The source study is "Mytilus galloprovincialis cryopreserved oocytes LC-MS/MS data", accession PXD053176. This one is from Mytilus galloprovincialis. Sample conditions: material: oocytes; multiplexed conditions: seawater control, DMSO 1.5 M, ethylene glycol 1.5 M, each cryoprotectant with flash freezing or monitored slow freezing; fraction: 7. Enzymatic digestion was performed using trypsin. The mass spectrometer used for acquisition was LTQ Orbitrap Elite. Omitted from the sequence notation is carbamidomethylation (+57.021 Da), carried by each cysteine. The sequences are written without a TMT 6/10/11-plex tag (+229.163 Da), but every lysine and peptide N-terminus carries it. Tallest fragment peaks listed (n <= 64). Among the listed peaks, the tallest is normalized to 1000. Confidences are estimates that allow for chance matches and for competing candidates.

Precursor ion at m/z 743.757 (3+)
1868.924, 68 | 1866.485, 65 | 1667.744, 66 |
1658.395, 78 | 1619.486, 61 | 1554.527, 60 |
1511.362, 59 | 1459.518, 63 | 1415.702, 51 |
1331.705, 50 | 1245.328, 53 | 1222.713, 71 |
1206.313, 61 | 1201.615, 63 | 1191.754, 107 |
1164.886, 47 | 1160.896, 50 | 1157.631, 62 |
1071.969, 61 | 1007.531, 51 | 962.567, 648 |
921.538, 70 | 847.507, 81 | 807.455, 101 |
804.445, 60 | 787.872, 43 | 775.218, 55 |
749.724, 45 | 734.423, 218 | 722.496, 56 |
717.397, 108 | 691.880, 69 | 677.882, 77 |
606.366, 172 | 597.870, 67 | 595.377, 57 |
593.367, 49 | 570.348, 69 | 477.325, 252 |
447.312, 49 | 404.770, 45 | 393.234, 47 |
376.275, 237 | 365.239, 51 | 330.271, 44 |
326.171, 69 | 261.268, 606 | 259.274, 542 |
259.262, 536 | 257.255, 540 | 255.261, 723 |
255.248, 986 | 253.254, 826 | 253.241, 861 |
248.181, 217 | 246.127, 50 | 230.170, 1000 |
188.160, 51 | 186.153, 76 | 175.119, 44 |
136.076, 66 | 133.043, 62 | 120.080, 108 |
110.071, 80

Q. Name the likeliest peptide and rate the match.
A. YKPDIFCIQETK (high, 99%)

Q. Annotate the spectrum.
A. Imm-F at 120.08 | Imm-C(cam) at 133.04 | Imm-Y at 136.08 | cleaved tag at 230.17 | a1 at 365.24 | y1 at 376.28 | b1 at 393.23 | y2 at 477.33 | y3 at 606.37 | b7(2+) at 691.88 | y4-17 at 717.40 | a2 at 722.50 | y4 at 734.42 | y5 at 847.51 | b4 at 962.57 | y6 at 1007.53 | b6 at 1222.71